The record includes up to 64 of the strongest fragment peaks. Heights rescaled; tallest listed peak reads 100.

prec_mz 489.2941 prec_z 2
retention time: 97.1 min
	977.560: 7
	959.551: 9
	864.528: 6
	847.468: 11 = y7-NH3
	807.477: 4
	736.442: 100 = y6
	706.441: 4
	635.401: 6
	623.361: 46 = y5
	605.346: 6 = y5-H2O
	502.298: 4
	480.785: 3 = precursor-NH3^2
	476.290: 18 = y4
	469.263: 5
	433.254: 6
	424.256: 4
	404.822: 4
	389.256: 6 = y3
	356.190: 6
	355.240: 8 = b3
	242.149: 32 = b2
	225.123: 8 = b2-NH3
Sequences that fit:
#1 LQIFSTLR | 99%
Error: +3.1 ppm | Residues whose order the peaks leave open: L1-Q2, T6-R8

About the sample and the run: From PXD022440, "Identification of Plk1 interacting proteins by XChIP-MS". The sample analysed here came from Xenopus laevis. The proteins were cleaved with trypsin. Instrument of acquisition: TripleTOF 4600.